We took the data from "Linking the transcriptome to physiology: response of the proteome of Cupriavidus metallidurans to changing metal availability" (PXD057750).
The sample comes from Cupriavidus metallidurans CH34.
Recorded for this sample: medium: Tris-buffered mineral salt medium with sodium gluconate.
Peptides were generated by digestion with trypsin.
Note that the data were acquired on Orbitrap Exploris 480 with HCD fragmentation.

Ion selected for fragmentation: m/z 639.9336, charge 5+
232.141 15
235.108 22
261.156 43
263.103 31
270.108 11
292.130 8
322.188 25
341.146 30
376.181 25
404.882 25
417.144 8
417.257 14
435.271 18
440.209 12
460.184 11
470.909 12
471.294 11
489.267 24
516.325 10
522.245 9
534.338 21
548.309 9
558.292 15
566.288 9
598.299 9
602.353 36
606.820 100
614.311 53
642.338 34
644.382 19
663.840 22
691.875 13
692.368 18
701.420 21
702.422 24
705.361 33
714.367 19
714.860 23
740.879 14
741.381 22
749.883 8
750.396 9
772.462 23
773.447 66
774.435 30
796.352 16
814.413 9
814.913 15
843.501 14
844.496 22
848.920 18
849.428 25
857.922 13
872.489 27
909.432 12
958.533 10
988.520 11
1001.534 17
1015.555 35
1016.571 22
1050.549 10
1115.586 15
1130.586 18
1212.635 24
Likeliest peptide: LAHIVPNHETDVTAESVVAPNEVEQVK(+57.02)GR - likely
Fragment ions:
232.141,y2
322.188,b3
341.146,int PNE
404.882,y10^3
417.257,y3
435.271,b4
516.325,y4
534.338,b5
558.292,y9^2
598.299,y10-17^2
606.820,y10^2
614.311,b11^2
642.338,y11^2
644.382,y5
663.840,b12^2
691.875,y12^2
705.361,b13-18^2
714.367,b13^2
740.879,b14-18^2
741.381,b14-17^2
749.883,b14^2
814.413,b15^2
814.913,b15^2 13C
848.920,b16-18^2
849.428,b16-18^2 13C
857.922,b16^2
872.489,y7
1001.534,y8
1115.586,y9
1212.635,y10